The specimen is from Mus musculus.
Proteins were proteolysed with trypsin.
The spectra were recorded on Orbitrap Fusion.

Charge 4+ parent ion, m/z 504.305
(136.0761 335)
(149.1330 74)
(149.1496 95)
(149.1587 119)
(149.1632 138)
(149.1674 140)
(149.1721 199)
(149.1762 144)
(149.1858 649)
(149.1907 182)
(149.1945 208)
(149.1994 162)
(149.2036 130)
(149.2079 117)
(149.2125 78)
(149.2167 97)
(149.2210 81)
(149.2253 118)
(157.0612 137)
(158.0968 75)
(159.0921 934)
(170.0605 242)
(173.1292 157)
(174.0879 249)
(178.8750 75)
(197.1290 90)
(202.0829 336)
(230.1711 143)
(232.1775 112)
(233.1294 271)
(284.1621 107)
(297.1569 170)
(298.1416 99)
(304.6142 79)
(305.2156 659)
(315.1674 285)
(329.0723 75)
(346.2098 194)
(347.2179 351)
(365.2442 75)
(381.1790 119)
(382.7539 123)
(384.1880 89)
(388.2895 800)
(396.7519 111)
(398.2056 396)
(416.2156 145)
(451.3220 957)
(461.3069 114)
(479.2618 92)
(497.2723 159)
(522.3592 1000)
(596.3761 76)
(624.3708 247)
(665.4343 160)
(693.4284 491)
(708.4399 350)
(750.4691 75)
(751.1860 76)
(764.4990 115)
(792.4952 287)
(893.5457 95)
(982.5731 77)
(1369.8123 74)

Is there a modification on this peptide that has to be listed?
Yes. To report: a TMTpro tag on K8 and a TMTpro tag on K12.

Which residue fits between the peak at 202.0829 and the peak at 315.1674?
The residue mass of leucine or isoleucine (L/I) is 113.0841, which matches the gap of 113.0845.

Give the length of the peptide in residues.
Peptide length = 12 residues.

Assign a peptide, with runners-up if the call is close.
NSITVPYK[TMTpro]VWAK[TMTpro] - 0.99

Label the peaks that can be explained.
Y immonium (136.08) | W immonium (159.09) | a2 (174.09) | internal VP (197.13) | b2 (202.08) | b3-H2O (297.16) | b3-NH3 (298.14) | tag ion (305.22) | b3 (315.17) | y3-NH3 2+ (346.21) | b4-H2O (398.21) | b4 (416.22) | y1 (451.32) | b5-H2O (497.27) | y2 (522.36) | internal YK[TMTpro] (596.38) | y6-NH3 2+ (693.43) | y3 (708.44) | y7 2+ (750.47) | internal VPYK[TMTpro] (792.50)